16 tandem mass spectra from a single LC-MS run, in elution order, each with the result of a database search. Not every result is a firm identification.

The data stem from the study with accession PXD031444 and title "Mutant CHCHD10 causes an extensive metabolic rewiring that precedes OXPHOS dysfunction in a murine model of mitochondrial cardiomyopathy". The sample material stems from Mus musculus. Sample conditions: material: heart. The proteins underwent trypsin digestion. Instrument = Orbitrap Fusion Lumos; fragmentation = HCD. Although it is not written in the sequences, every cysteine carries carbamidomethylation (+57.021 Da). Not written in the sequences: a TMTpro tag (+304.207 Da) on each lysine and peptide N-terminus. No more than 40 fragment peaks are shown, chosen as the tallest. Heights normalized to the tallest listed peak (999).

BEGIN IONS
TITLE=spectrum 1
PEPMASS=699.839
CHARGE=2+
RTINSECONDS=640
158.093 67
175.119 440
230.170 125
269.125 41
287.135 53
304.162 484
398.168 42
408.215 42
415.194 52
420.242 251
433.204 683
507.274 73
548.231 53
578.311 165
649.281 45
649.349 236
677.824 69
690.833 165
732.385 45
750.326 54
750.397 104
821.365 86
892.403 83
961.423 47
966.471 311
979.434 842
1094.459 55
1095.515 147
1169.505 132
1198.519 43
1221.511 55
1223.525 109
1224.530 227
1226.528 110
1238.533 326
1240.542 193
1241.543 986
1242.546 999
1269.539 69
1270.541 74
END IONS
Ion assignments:
175.119	y1
304.162	y2
433.204	y3
548.231	y4
649.281	y5
750.326	y6
821.365	y7
892.403	y8
979.434	y9
420.242	b1
507.274	b2
578.311	b3
649.349	b4
750.397	b5
966.471	b7
1095.515	b8
158.093	y1-NH3
287.135	y2-NH3
415.194	y3-H2O
961.423	y9-H2O
732.385	b5-H2O
690.833	precursor-H2O++
Best match: DSAATTDEER
Est. probability: 99%
Molecular formula: C49[13C]7H92N14[15N]2O25; Cleavages seen: 9 of 9; Source protein: DNA damage-binding protein 1 (Ddb1, Q3U1J4); Residues the ladder does not order: none

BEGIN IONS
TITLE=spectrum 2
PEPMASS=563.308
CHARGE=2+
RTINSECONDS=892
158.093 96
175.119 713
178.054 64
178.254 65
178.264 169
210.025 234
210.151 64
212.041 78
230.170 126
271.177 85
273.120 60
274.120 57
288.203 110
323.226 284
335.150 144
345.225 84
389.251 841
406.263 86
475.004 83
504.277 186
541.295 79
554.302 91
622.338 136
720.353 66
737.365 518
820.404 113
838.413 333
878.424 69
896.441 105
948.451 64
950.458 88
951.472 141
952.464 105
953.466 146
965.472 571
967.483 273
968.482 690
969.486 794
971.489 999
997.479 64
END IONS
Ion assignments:
175.119	y1
288.203	y2
389.251	y3
504.277	y4
720.353	y6
406.263	b1
622.338	b3
737.365	b4
838.413	b5
158.093	y1-NH3
271.177	y2-NH3
820.404	b5-H2O
554.302	precursor-H2O++
Best match: TSEDTIR
Est. probability: 99%
Molecular formula: C40[13C]7H81N11[15N]2O18; Cleavages seen: 5 of 6; Source protein: Ribosome-recycling factor, mitochondrial (Mrrf, Q9D6S7); Residues the ladder does not order: S2-E3

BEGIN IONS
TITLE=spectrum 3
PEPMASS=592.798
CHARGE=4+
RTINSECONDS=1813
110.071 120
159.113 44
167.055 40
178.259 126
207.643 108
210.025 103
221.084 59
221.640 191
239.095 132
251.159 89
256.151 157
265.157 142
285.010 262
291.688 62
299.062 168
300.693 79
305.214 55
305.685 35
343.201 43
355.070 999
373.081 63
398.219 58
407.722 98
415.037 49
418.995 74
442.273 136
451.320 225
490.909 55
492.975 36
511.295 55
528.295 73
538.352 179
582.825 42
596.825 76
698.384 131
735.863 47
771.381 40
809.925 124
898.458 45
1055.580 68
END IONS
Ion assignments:
451.320	y1
538.352	y2
698.384	y3
898.458	y5
442.273	b1
221.640	b1++
265.157	b2++
343.201	b4++
407.722	b5++
1055.580	b7
528.295	b7++
596.825	b8++
398.219	b8+++
735.863	b10++
490.909	b10+++
771.381	b11++
511.295	b2-H2O
256.151	b2-H2O++
305.685	b3-H2O++
110.071	H immonium
305.214	whole tag
Best match: HSVGELQHM[Oxidation]MAECSK
Est. probability: 50%
Alternative assignments: HSVGELQHMM[Oxidation]AECSK [50%]
Source protein: Carnitine O-palmitoyltransferase 2, mitochondrial (Cpt2, P52825)

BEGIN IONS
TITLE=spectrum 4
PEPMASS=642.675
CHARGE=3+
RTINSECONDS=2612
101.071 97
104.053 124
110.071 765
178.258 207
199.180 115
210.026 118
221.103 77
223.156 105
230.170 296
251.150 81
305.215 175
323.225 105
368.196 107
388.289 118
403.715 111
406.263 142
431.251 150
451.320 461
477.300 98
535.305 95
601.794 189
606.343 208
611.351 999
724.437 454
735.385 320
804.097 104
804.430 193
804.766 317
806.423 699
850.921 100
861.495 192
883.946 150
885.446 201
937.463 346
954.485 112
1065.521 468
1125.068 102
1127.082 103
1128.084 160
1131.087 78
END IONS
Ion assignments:
451.320	y1
611.351	y2
724.437	y3
861.495	y4
431.251	y4++
406.263	b1
477.300	b2
606.343	b3
735.385	b4
806.423	b5
937.463	b6
1065.521	b7
601.794	b8++
223.156	int HI-CO
251.150	int HI
101.071	Q immonium
104.053	M immonium
110.071	H immonium
305.215	whole tag
Best match: TAEEAMQHICK
Est. probability: 99%
Molecular formula: C69[13C]14H138N18[15N]4O25S2; Cleavages seen: 10 of 10; Source protein: Antiviral innate immune response receptor RIG-I (Rigi, Q6Q899); Residues the ladder does not order: none

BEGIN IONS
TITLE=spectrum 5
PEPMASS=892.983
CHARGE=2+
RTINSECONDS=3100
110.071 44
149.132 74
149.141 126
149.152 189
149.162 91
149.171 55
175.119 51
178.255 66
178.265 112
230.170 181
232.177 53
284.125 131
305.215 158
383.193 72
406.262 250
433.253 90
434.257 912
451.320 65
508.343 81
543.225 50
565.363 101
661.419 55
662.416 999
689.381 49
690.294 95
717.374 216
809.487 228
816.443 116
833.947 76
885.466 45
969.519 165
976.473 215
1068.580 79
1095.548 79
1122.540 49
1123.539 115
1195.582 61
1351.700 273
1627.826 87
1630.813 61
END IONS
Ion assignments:
451.320	y1
508.343	y2
565.363	y3
662.416	y4
809.487	y5
969.519	y6
1068.580	y7
1351.700	y10
434.257	b1
717.374	b4
816.443	b5
976.473	b6
1123.539	b7
406.262	a1
689.381	a4
1095.548	a7
284.125	int PGE
383.193	int PGEV
543.225	int PGEVC
690.294	int PGEVCF
305.215	whole tag
Best match: EPGEVCFPGGK
Est. probability: 99%
Molecular formula: C67[13C]14H127N15[15N]4O23S; Cleavages seen: 8 of 10; Source protein: Peroxisomal coenzyme A diphosphatase NUDT7 (Nudt7, Q99P30); Residues the ladder does not order: P2-E4

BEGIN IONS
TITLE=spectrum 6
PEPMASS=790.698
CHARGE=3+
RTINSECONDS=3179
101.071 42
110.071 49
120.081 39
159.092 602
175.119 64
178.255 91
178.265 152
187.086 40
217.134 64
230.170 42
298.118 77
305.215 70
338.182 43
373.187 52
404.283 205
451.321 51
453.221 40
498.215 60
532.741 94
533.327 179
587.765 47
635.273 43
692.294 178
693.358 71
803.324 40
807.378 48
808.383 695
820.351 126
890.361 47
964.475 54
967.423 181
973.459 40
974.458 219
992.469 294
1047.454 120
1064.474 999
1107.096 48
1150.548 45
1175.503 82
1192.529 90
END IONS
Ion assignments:
175.119	y1
338.182	y2
498.215	y3
635.273	y4
692.294	y5
820.351	y6
967.423	y7
1064.474	y8
532.741	y8++
1192.529	y9
404.283	b1
533.327	b2
693.358	b3
808.383	b4
992.469	b6
803.324	y6-NH3
1047.454	y8-NH3
1175.503	y9-NH3
974.458	b6-H2O
964.475	a6
373.187	int QPF
101.071	Q immonium
110.071	H immonium
120.081	F immonium
159.092	W immonium
305.215	whole tag
Best match: VECDPSWQPFQGHCYR
Est. probability: 99%
Molecular formula: C98[13C]7H149N27[15N]2O30S2; Cleavages seen: 14 of 15; Source protein: C-type mannose receptor 2 (Mrc2, Q64449); Residues the ladder does not order: P5-S6

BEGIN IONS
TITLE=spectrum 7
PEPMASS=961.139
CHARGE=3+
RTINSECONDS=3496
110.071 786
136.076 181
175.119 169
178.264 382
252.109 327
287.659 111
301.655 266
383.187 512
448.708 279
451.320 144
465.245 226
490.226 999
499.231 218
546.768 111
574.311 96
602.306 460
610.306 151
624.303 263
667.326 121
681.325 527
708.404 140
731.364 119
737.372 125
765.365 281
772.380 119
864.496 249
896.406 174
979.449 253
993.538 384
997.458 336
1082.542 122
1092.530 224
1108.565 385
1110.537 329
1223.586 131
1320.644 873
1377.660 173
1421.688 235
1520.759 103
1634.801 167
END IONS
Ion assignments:
175.119	y1
708.404	y6
864.496	y8
993.538	y9
1108.565	y10
1223.586	y11
1320.644	y12
1421.688	y13
1520.759	y14
1634.801	y15
465.245	b1
602.306	b2
301.655	b2++
765.365	b3
383.187	b3++
896.406	b4
448.708	b4++
997.458	b5
499.231	b5++
1110.537	b6
624.303	b7++
681.325	b8++
979.449	b5-H2O
490.226	b5-H2O++
1092.530	b6-H2O
546.768	b6-H2O++
772.380	b10-H2O++
574.311	a2
737.372	a3
1082.542	a6
252.109	int HN
110.071	H immonium
136.076	Y immonium
Best match: CHYMTIHNVTPDDEGVYSVIAR
Est. probability: 99%
Molecular formula: C119[13C]7H194N32[15N]2O39S2; Cleavages seen: 16 of 21; Source protein: Titin (Ttn, A2ASS6); Residues the ladder does not order: G15-V16, Y17-A21

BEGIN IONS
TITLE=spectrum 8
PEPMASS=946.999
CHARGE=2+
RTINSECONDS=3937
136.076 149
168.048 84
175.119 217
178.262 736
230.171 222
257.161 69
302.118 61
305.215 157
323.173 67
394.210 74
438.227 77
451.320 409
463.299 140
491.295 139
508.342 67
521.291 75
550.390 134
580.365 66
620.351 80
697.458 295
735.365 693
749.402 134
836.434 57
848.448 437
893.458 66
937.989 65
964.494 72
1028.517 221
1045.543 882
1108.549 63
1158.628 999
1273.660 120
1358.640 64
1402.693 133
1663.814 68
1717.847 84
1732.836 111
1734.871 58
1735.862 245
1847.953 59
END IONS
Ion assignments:
175.119	y1
1045.543	y9
1158.628	y10
1273.660	y11
1402.693	y12
491.295	b1
735.365	b3
848.448	b4
257.161	y2-NH3
1028.517	y9-NH3
463.299	a1
937.989	precursor-H2O++
323.173	int PPQ
394.210	int PPQA
136.076	Y immonium
305.215	whole tag
Best match: WEDLPPQAQSYVR
Est. probability: 90%
Molecular formula: C80[13C]7H130N20[15N]2O25; Cleavages seen: 5 of 12; Source protein: Adenylosuccinate synthetase isozyme 1 (Adss1, P28650); Residues the ladder does not order: P5-V12
Probable co-eluting peptide: TDVESGASGYSVTGGGDQGIFVK (3+), giving y1 451.320, b2 521.291, y2 550.390, y3 697.458, b4 749.402, b5 836.434, b6 893.458, b7 964.494, b9 1108.549, b11 1358.640

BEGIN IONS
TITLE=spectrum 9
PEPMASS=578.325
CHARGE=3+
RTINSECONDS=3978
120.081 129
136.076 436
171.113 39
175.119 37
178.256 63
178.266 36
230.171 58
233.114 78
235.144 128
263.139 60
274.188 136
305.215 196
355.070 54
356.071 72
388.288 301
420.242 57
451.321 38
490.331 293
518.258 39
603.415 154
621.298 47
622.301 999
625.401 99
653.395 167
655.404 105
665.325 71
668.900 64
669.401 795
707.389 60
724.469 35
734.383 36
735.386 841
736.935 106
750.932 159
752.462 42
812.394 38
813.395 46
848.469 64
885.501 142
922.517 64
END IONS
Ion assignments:
233.114	y2
885.501	y5
420.242	b1
622.301	b3
735.386	b4
848.469	b5
669.401	b7++
750.932	b8++
707.389	a4
171.113	int LG
235.144	int YV-CO
263.139	int YV
490.331	int GK
603.415	int LGK
653.395	int GKY
752.462	int GKYV
136.076	Y immonium
305.215	whole tag
Best match: DSDILGKYVD
Est. probability: 99%
Molecular formula: C65[13C]14H127N13[15N]4O25; Cleavages seen: 6 of 9; Source protein: 10 kDa heat shock protein, mitochondrial (Hspe1, Q64433); Residues the ladder does not order: S2-D3, G6-K7, V9-D10

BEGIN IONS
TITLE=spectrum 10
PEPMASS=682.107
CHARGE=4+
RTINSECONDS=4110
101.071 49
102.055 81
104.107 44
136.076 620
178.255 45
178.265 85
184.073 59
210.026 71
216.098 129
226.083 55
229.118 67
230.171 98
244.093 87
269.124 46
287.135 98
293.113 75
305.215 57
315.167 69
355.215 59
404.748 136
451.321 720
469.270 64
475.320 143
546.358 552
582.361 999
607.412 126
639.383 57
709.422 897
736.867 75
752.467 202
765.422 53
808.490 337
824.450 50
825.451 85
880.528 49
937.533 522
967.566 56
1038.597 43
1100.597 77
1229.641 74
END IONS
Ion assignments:
451.321	y1
582.361	y2
752.467	y4
880.528	y5
967.566	y6
1038.597	y7
475.320	b2
546.358	b3
709.422	b4
808.490	b5
937.533	b6
1100.597	b7
1229.641	b8
216.098	int SQ
226.083	int EN-H2O
229.118	int VE
244.093	int EN
269.124	int SQA-H2O
287.135	int SQA
293.113	int EY
101.071	Q immonium
102.055	E immonium
136.076	Y immonium
305.215	whole tag
Best match: GLAYVEYENESQASQAVMK
Est. probability: 99%
Molecular formula: C107[13C]14H191N25[15N]4O39S; Cleavages seen: 13 of 18; Source protein: Spliceosome associated factor 3, U4/U6 recycling protein (Sart3, Q9JLI8); Residues the ladder does not order: G1-L2, N9-Q12, A16-V17

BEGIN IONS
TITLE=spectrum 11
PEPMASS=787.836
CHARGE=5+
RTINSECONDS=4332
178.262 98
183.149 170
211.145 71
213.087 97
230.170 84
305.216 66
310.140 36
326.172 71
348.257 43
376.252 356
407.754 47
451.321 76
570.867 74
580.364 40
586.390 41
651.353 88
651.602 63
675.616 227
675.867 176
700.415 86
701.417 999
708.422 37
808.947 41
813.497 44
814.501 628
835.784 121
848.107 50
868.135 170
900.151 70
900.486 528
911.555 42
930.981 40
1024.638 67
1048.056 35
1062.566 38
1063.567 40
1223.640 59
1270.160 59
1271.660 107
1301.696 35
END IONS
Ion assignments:
451.321	y1
580.364	y2
708.422	y3
570.867	y4++
808.947	y8++
930.981	y10++
835.784	y13+++
1301.696	y14++
868.135	y14+++
900.486	y15+++
376.252	b1
586.390	b3
701.417	b4
814.501	b5
911.555	b6
1024.638	b7
348.257	a1
183.149	int PL-CO
211.145	int PL
213.087	int PD
310.140	int PDP
326.172	int PLD
305.216	whole tag
Best match: APLDIPIPDPPPKDDEMETDKQEK
Est. probability: 99%
Molecular formula: C150[13C]28H288N32[15N]8O55S; Cleavages seen: 15 of 23; Source protein: Proteasome activator complex subunit 2 (Psme2, P97372); Residues the ladder does not order: P2-L3, P8-D9, P12-D14, D15-E16, M17-D20

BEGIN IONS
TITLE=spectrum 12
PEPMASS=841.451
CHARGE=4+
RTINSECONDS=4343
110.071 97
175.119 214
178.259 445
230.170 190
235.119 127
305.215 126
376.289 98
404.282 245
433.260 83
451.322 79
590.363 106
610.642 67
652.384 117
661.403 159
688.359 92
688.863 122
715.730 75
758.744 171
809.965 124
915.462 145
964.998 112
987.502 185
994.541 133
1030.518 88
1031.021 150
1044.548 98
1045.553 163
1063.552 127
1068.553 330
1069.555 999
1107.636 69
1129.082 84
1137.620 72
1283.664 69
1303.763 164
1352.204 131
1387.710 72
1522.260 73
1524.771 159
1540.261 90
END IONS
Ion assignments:
175.119	y1
433.260	y4++
994.541	y5
1107.636	y6
1303.763	y8
652.384	y8++
404.282	b1
590.363	b2
661.403	b3
688.359	b8++
915.462	b12++
610.642	b12+++
964.998	b13++
1030.518	b14++
1063.552	b21+++
376.289	a1
110.071	H immonium
305.215	whole tag
688.863	b8++ 13C
1031.021	b14++ 13C
Best match: VWAHYEERPVEEVMPVLEEKER
Est. probability: 99%
Molecular formula: C139[13C]14H238N34[15N]4O44S; Cleavages seen: 11 of 21; Source protein: Staphylococcal nuclease domain-containing protein 1 (Snd1, Q78PY7); Residues the ladder does not order: H4-R8, P9-E12, P15-V16, E19-E21

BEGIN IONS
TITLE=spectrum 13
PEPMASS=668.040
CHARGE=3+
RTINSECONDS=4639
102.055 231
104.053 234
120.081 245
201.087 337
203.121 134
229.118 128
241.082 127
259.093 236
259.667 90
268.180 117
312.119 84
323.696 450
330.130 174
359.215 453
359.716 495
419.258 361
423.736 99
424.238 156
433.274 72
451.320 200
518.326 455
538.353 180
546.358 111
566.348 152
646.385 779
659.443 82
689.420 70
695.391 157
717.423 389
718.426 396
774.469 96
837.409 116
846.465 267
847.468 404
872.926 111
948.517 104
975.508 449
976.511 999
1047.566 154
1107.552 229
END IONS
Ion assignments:
451.320	y1
566.348	y2
695.391	y3
433.274	b1
546.358	b2
659.443	b3
774.469	b4
1047.566	b7
102.055	E immonium
120.081	F immonium
Best match: QLLDSEGFLEDK
Est. probability: 90%
Molecular formula: C77[13C]14H146N16[15N]4O29; Cleavages seen: 8 of 11; Source protein: TBC1 domain family member 9B (Tbc1d9b, Q5SVR0); Residues the ladder does not order: S5-G7, F8-L9

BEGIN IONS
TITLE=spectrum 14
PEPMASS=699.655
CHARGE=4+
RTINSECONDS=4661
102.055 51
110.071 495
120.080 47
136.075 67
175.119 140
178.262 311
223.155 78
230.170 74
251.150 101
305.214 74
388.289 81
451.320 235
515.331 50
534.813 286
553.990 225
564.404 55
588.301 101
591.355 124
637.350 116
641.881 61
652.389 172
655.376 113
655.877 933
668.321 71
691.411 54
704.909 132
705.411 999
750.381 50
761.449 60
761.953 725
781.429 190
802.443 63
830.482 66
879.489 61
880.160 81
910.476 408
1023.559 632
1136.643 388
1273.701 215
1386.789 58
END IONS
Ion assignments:
175.119	y1
515.331	y4
652.389	y5
781.429	y6
910.476	y7
1023.559	y8
1136.643	y9
1273.701	y10
637.350	y10++
1386.789	y11
534.813	b4++
591.355	b5++
655.877	b6++
705.411	b7++
761.953	b8++
830.482	b9++
553.990	b9+++
223.155	int IH-CO
251.150	int IH
102.055	E immonium
110.071	H immonium
305.214	whole tag
Best match: TKDDLEVIHLIEEHQLVR
Est. probability: 99%
Molecular formula: C112[13C]14H209N29[15N]4O37; Cleavages seen: 12 of 17; Source protein: RNA-binding protein Ro60 (RO60, O08848); Residues the ladder does not order: T1-D4, Q15-V17

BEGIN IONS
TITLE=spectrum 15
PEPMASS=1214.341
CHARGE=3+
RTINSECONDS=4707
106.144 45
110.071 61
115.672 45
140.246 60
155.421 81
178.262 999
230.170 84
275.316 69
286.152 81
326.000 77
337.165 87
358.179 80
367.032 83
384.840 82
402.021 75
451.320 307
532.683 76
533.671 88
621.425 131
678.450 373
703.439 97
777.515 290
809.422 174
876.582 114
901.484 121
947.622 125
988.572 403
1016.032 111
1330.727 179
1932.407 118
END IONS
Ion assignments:
451.320	y1
621.425	y3
678.450	y4
777.515	y5
876.582	y6
947.622	y7
703.439	b3
988.572	b6
1330.727	b10
809.422	b13++
901.484	b15++
1016.032	b17++
110.071	H immonium
Best match: RLEVADGGLDSAELATQLGVEHQAVVGAVK
Est. probability: 90%
Molecular formula: C146[13C]14H268N40[15N]4O51; Cleavages seen: 12 of 29; Residues the ladder does not order: R1-E3, V4-D6, G7-D10, S11-E13, L14-A15, T16-Q17, L18-Q23, A28-V29

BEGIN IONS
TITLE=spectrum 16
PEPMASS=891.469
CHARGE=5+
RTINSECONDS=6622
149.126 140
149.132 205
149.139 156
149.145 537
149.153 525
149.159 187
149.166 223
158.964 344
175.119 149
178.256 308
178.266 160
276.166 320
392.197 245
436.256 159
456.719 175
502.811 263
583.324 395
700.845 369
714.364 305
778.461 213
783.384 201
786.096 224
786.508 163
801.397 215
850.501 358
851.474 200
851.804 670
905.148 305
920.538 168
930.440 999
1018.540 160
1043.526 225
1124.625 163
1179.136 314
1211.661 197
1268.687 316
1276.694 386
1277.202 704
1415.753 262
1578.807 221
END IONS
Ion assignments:
175.119	y1
276.166	y2
786.096	y18+++
1276.694	y20++
851.474	y20+++
1018.540	y24+++
436.256	b1
583.324	b2
714.364	b3
801.397	b4
930.440	b5
1043.526	b6
783.384	b4-H2O
1277.202	y20++ 13C
Best match: MFMSELSGNVIDICPVGALTSKPYAFTARPWETR
Est. probability: 90%
Molecular formula: C188[13C]14H316N46[15N]4O56S3; Cleavages seen: 11 of 33; Source protein: NADH-ubiquinone oxidoreductase 75 kDa subunit, mitochondrial (Ndufs1, Q91VD9); Residues the ladder does not order: S7-V10, I11-C14, P15-V16, G17-E32